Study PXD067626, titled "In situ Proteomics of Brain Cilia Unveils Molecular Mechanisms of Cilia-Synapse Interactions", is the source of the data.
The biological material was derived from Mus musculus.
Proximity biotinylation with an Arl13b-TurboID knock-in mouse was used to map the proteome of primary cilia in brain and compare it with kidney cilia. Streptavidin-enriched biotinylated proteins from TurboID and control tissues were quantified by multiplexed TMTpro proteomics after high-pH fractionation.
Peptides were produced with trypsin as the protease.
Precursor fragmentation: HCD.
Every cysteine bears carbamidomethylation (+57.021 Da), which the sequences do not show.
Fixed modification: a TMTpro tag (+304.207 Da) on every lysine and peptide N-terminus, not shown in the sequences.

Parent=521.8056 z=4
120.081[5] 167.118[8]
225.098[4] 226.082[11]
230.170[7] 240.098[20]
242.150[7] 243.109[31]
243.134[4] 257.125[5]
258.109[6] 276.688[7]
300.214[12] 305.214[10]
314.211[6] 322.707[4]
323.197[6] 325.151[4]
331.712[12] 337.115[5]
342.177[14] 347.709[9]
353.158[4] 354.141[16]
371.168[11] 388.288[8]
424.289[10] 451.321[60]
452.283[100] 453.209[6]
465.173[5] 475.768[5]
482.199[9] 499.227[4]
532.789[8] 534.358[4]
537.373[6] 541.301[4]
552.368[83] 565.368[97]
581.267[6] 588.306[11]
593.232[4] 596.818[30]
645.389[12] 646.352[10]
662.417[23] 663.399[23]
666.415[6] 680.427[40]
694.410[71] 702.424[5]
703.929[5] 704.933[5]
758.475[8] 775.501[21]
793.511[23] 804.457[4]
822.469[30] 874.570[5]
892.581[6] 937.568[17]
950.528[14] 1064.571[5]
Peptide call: FLEQQNQVLQTK - 99%
Modifications: only the fixed ones | Calculated monoisotopic mass: 2083.1923 Da | Intensity explained: 75% | Bond coverage: 11 of 11 | Observed mass: 2083.193 Da | Order not shown by the fragments: none
Peak annotations: 120.081 (imm. F), 240.098 (int. EQ-18), 242.150 (int. LQ), 243.109 (int. QN), 243.134 (int. LE), 257.125 (int. QQ), 258.109 (int. EQ), 276.688 (y2^2), 305.214 (cleaved tag), 331.712 (y3-18^2), 342.177 (int. NQV), 371.168 (int. QQN), 424.289 (a1), 451.321 (y1), 452.283 (b1), 499.227 (int. QQNQ), 534.358 (y2-18), 537.373 (a2), 552.368 (y2), 565.368 (b2), 662.417 (y3-18), 663.399 (y3-17), 666.415 (a3), 680.427 (y3), 694.410 (b3), 775.501 (y4-18), 793.511 (y4), 804.457 (b4-18), 822.469 (b4), 874.570 (y5-18), 892.581 (y5), 950.528 (b5), 1064.571 (b6)